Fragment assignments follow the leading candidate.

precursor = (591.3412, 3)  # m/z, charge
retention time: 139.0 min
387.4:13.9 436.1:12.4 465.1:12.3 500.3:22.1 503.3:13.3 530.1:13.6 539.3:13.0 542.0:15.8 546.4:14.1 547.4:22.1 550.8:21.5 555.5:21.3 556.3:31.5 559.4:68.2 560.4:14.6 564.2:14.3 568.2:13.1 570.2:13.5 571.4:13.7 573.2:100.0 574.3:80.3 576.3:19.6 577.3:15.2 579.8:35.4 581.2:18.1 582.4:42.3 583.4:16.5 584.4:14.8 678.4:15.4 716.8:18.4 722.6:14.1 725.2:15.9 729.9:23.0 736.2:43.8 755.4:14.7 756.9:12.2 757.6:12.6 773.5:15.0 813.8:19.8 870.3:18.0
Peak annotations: 559.4 (y5+); 773.5 (y7+); 387.4 (y7++); 571.4 (b5+); 436.1 (b8++); 500.3 (b9++); 550.8 (b10++); 756.9 (b14++); 560.4 (y5+ 13C)
Peptide: [Carbamidomethyl]-ILSISADIETIGEILK
How sure: less likely

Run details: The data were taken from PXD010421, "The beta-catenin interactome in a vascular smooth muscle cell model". The sample originates from Rattus norvegicus. Digest: trypsin. Acquisition: CID on LTQ Orbitrap Elite. The fragment scans are low resolution (about ±0.5 m/z).